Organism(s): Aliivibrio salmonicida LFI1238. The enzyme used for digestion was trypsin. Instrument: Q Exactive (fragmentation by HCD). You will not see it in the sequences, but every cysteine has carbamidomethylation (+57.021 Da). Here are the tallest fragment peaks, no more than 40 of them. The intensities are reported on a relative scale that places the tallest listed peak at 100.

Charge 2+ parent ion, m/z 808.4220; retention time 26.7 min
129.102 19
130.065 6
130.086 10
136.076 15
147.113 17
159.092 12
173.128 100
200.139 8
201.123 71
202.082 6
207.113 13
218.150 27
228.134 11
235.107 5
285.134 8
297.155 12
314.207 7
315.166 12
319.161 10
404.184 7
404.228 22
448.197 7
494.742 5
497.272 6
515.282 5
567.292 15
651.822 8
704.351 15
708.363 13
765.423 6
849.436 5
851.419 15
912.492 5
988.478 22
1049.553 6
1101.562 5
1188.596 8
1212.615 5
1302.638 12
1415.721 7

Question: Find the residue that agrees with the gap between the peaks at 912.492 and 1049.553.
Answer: Gap: 137.061 | Match: histidine (H) | Residue mass: 137.059

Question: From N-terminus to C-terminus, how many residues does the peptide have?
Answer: Length: 13 residues.

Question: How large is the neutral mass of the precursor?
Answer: With 1.00728 as the proton mass, (m/z − 1.00728) × 2 = 1614.829 Da.

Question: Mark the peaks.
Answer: 129.102: y1-H2O, 130.086: y1-NH3, 136.076: imm(Y), 147.113: y1, 159.092: imm(W), 173.128: a2, 200.139: y2-H2O, 201.123: b2, 202.082: int(NS), 218.150: y2, 228.134: int(IN), 285.134: int(HF), 297.155: int(INS-H2O), 314.207: b3, 315.166: int(INS), 404.228: y3, 448.197: int(FHY), 494.742: y7²⁺, 497.272: b5-H2O, 515.282: b5, 567.292: y4, 651.822: y10²⁺, 704.351: y5, 708.363: y11²⁺, 765.423: b7, 851.419: y6, 912.492: b8, 988.478: y7, 1049.553: b9, 1101.562: y8, 1188.596: y9, 1212.615: b10, 1302.638: y10, 1415.721: y11

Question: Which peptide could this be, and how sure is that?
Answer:
- TVINSIHFHYWAK	high, 99%

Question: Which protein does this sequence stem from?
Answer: Exported protein, putative phage protein (VSAL_I1922, B6EGM7), residues 161 to 173.

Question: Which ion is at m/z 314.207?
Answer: You are looking at b3 at m/z 314.207, which corresponds to the first 3 residues (TVI), charge 1+.